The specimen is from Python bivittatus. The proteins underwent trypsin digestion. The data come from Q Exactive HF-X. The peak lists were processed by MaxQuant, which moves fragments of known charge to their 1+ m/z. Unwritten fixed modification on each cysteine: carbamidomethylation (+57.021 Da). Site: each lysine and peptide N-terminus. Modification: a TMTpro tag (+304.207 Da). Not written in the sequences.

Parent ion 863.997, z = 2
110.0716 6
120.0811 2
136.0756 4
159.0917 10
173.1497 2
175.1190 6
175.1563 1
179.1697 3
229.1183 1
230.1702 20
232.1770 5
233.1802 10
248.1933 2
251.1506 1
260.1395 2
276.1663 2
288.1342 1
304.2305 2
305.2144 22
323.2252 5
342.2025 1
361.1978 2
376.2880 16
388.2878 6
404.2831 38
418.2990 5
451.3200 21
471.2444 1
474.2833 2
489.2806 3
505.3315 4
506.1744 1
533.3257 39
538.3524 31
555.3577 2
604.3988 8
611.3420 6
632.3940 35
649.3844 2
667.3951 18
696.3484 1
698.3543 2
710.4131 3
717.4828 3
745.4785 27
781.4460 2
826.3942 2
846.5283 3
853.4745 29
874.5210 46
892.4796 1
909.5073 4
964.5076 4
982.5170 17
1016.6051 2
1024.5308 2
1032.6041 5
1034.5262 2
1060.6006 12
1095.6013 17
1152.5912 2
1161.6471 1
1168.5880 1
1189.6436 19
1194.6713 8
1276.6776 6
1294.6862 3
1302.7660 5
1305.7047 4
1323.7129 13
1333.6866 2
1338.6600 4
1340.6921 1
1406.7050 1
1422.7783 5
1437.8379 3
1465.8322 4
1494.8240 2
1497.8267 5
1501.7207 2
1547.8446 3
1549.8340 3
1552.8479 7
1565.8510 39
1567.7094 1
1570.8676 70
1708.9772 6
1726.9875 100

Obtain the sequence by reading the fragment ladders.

The neutral mass calculated from the precursor m/z 863.997 and charge 2+ is 1725.979 Da.

y-ion series, C-terminus onward, starting at 19.018 (water plus a proton):
y1 451.3200: +432.3022 = K(+304.21)
y2 538.3524: +87.0324 = S
y3 667.3951: +129.0427 = E
y4 853.4745: +186.0794 = W
y5 982.5170: +129.0425 = E
y6 1095.6013: +113.0843 = L/I
y7 1194.6713: +99.0700 = V
y8 1323.7129: +129.0416 = E
From the last y ion to the whole peptide (MH+): 403.27 = V with the terminal +304.21

Reading the b ions from the N-terminus, with a proton (1.007) as the start:
b1 404.2831: +403.2758 = V with the terminal +304.21
b2 533.3257: +129.0426 = E
b3 632.3940: +99.0683 = V
b4 745.4785: +113.0845 = L/I
b5 874.5210: +129.0425 = E
b6 1060.6006: +186.0796 = W
b7 1189.6436: +129.0430 = E
b8 1276.6776: +87.0340 = S
Remaining mass between the last b ion and MH+ - H2O: 432.30 = K(+304.21)

For the matched peptide, VEVLEWESK, the calculated mass is 1725.980 Da. The ladders do not distinguish L from I.

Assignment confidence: almost certain
Annotated peaks: 1726.9875 = prec+, 874.5210 = b5+, 533.3257 = b2+, 404.2831 = b1+, 632.3940 = b3+, 538.3524 = y2+, 853.4745 = y4+, 745.4785 = b4+, 305.2144 = cleaved tag, 451.3200 = y1+, 1189.6436 = b7+, 667.3951 = y3+, 1095.6013 = y6+, 982.5170 = y5+, 376.2880 = a1+, 1323.7129 = y8+, 1060.6006 = b6+, 159.0917 = immonium W, 604.3988 = a3+, 1194.6713 = y7+, 1276.6776 = b8+, 1032.6041 = a6+, 964.5076 = y5-H2O+, 505.3315 = a2+, 1305.7047 = y8-H2O+, 846.5283 = a5+, 717.4828 = a4+, 649.3844 = y3-H2O+, 229.1183 = int EV, 1161.6471 = a7+, 471.2444 = int EVLE, 342.2025 = int EVL